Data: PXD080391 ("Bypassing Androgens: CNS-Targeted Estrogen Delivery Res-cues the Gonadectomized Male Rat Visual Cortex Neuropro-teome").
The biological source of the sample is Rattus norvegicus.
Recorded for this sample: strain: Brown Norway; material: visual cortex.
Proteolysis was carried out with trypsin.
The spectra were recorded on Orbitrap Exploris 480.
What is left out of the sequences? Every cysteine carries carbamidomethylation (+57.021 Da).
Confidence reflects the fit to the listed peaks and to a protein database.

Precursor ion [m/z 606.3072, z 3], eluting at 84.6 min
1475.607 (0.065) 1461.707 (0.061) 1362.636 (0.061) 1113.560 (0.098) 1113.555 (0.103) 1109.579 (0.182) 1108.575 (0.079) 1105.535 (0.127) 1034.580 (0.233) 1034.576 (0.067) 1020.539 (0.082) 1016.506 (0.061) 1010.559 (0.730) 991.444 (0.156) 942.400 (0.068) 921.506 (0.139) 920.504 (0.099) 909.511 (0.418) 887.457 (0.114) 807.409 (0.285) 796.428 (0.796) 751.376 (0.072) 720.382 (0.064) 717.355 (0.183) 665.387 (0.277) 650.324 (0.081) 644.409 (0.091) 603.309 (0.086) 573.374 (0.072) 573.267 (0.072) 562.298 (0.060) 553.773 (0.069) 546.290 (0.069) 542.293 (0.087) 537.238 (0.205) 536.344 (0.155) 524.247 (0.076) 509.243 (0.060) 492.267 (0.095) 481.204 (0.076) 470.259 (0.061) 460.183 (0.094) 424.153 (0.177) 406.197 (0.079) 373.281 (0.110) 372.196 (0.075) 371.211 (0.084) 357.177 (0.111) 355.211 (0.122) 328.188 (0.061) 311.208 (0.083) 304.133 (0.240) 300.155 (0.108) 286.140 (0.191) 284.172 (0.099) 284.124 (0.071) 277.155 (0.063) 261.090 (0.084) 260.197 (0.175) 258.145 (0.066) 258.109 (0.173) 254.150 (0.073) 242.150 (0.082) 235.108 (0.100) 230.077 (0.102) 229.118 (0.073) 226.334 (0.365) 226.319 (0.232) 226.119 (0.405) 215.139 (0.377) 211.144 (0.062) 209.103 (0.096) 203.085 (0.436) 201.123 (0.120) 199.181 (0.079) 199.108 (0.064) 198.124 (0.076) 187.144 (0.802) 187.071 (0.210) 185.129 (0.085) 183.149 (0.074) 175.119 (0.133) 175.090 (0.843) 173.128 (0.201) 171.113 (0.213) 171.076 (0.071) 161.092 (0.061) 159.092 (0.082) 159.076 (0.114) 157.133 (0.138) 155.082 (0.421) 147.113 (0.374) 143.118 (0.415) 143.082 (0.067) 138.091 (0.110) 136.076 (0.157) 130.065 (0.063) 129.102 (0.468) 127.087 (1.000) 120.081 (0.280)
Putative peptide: DNFTLIPEGINGIEER, 90%
Calculated mass: 1815.9003 Da | Explained intensity: 7% | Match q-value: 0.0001 | Organism: Rattus norvegicus
What each peak is: 175.119 is y_1, 546.290 is y_4, 603.309 is y_5, 717.355 is y_6, 887.457 is y_8, 1016.506 is y_9, 1113.555 is y_10, 230.077 is b_2, 460.183 is b_4-H2O, 573.267 is b_5-H2O, 120.081 is imm F
Probably co-isolated: AMTLMEYLIK (2+), giving 147.113 is y_1, 203.085 is b_2, 260.197 is y_2, 304.133 is b_3, 373.281 is y_3, 536.344 is y_4, 665.387 is y_5, 796.428 is y_6, 909.511 is y_7, 1010.559 is y_8